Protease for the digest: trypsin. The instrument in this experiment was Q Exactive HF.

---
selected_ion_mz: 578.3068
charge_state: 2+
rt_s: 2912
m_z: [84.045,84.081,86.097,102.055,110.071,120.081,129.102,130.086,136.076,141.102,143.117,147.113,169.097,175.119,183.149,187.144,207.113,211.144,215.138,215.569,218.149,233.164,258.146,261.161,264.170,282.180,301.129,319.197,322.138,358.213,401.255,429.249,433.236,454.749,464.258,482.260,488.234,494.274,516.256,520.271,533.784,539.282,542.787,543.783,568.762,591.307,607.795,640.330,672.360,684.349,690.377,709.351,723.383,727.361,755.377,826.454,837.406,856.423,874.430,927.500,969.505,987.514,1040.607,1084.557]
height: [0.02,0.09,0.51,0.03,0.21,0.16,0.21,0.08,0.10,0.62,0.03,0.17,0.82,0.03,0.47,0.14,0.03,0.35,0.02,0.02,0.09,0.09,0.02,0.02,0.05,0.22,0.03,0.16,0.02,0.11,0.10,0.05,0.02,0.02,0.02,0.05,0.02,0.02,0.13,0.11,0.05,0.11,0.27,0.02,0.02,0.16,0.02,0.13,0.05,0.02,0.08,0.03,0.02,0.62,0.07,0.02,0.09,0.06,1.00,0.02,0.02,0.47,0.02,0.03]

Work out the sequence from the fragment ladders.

The precursor m/z of 578.3068 at charge 2+ translates to a neutral mass of 1154.599 Da.

y series read C-terminus first; origin at water plus a proton (19.018):
y1 147.113: +128.095 = K
y2 218.149: +71.036 = A
y3 319.197: +101.048 = T
y4 482.260: +163.063 = Y
y5 539.282: +57.022 = G
y6 640.330: +101.048 = T
y7 727.361: +87.031 = S
y8 874.430: +147.069 = F
y9 987.514: +113.084 = L/I
y10 1084.557: +97.043 = P
From the last y ion to the intact peptide (MH+): 71.05 = A

The b ions, taken from the N-terminus, build up from a proton (1.007):
b2 169.097: +168.090 = possibly A + P
b3 282.180: +113.083 = L/I
b4 429.249: +147.069 = F
b(n) 837.406: +408.157 = an unread stretch
From the end of the b ladder to the whole peptide (MH+, less water): 300.19 = an unread stretch

The assignment is APLFSTGYTAK, and calculation gives its mass as 1154.597 Da. The mass differences alone cannot distinguish L from I.

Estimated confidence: 99%
Labelled peaks:
84.08 immonium K-NH3
86.10 immonium L/I
120.08 immonium F
129.10 y1-H2O
130.09 y1-NH3
136.08 immonium Y
141.10 a2
147.11 y1
169.10 b2
183.15 PL-CO internal
211.14 PL internal
218.15 y2
233.16 LF-CO internal
261.16 LF internal
264.17 b3-H2O
282.18 b3
319.20 y3
322.14 TGY internal
358.21 PLF internal
401.26 a4
429.25 b4
482.26 y4
533.78 y10-H2O²⁺
539.28 y5
542.79 y10²⁺
640.33 y6
709.35 y7-H2O
727.36 y7
837.41 b8
856.42 y8-H2O
874.43 y8
969.51 y9-H2O
987.51 y9
1084.56 y10
Further peaks fit a co-eluting peptide: RPFDPAAHDLDATFR, charge 3, m/z 576.95; its peaks: y1 175.12, y4 494.27, b4 516.26, b6 684.35, b7 755.38